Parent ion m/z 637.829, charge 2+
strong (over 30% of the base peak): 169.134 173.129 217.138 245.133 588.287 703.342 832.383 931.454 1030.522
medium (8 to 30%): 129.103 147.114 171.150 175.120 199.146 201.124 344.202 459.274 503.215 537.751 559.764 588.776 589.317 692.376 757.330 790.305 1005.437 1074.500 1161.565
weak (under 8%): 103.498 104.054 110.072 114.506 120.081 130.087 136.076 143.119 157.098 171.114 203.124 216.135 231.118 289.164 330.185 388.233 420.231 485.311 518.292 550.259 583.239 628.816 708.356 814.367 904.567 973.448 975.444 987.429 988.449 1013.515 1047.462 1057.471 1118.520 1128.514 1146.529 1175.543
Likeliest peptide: IMVVEDEAVNR (confidence 99%)
Elemental formula: C53H91N15O19S | Monoisotopic mass: 1273.6336 Da | Matched intensity: 60% | Bonds covered: 9 of 10 | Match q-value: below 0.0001 | Precursor neutral mass: 1273.643 Da | Stretches of unproven order: D6-E7
Peaks accounted for: 175.12: y(1), 289.16: y(2), 388.23: y(3), 459.27: y(4), 703.34: y(6), 832.38: y(7), 931.45: y(8), 1030.52: y(9), 1161.57: y(10), 245.13: b(2), 344.20: b(3), 814.37: y(7)-H2O, 217.14: a(2), 143.12: AV-CO internal, 171.11: AV internal, 171.15: VV-CO internal, 199.15: VV internal, 203.12: MV-CO internal, 231.12: MV internal, 330.19: MVV internal, 104.05: immonium M

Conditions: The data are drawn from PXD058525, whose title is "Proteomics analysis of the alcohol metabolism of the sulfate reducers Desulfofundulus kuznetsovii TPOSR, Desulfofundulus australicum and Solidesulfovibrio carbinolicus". The sample: material: cells; genotype: wild type; treatment: electron donor: methanol; dose: 20 mM; medium: sulfate basal medium with cobalt and vitamin B12; time: mid-exponential phase. Peptides were produced with trypsin as the protease. MS instrument: Orbitrap Exploris 480 | fragmentation: HCD.